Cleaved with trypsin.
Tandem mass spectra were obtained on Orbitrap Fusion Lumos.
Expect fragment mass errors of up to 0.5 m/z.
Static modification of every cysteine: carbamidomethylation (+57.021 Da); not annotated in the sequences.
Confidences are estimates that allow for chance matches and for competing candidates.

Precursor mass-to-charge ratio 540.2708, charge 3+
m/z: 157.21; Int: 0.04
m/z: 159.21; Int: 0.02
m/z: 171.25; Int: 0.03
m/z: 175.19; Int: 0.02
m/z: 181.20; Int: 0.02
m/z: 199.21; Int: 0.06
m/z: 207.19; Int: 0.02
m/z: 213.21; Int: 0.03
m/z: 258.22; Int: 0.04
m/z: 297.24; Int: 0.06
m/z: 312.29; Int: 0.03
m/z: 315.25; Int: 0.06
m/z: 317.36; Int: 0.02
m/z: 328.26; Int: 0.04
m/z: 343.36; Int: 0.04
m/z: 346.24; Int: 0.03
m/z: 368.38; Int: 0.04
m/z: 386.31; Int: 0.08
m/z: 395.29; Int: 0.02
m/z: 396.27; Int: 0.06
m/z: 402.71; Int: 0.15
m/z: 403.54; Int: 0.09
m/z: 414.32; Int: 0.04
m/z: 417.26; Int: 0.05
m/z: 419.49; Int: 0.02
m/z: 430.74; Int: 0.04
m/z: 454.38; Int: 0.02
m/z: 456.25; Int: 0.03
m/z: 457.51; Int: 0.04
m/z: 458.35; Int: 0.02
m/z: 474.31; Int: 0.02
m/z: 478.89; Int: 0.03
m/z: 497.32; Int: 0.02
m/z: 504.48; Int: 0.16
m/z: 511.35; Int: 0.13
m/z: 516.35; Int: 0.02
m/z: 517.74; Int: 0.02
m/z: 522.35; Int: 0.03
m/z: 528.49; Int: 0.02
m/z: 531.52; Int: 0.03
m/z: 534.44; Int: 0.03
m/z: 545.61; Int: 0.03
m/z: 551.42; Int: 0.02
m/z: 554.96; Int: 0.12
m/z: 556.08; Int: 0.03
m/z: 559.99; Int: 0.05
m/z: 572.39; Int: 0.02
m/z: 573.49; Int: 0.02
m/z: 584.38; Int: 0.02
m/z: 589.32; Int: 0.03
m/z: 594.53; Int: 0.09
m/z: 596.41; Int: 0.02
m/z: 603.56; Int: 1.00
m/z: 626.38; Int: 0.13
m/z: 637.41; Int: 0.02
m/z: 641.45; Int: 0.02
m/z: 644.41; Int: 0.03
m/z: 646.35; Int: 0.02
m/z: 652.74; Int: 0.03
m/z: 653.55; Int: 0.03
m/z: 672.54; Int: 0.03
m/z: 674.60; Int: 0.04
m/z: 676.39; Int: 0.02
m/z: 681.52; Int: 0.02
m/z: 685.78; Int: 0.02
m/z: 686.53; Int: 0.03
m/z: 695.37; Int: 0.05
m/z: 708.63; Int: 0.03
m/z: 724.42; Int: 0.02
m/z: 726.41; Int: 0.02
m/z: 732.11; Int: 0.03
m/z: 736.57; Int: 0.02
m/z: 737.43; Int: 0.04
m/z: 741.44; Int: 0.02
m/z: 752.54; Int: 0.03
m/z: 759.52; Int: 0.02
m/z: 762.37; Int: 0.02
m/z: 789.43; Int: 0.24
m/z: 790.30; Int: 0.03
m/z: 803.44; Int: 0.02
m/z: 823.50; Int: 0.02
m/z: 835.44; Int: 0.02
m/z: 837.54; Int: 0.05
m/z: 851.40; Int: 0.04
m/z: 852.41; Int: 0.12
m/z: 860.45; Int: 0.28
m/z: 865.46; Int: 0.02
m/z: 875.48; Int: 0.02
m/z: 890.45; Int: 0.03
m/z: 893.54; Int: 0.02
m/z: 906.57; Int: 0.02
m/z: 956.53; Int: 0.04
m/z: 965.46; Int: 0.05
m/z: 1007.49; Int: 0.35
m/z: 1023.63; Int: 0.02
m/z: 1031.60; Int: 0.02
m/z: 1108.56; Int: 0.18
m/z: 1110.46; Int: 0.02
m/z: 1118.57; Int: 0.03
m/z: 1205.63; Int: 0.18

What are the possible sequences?
1. GVTGVPTFAYDGHAAR (confidence 0.99)

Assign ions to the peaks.
175.19 is y1, 317.36 is y3, 626.38 is y6, 789.43 is y7, 860.45 is y8, 430.74 is y8 2+, 1007.49 is y9, 504.48 is y9 2+, 1205.63 is y11, 603.56 is y11 2+, 402.71 is y11 3+, 681.52 is y13 2+, 732.11 is y14 2+, 258.22 is b3, 315.25 is b4, 414.32 is b5, 759.52 is b8, 297.24 is b4-H2O, 396.27 is b5-H2O, 511.35 is y5 or b6, 554.96 is y10 2+ or b11 2+, 594.53 is y11-H2O 2+ or b7-H2O, 1108.56 is y10 or b11, 790.30 is y7 13C

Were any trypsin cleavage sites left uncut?
Missed sites: 0.

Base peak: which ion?
Ion: y11 2+. m/z: 603.56. Corresponds to the last 11 residues (PTFAYDGHAAR), charge 2+.

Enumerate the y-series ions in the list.
y1, y3, y6, y7, y8, y9, y11, y13 and y14.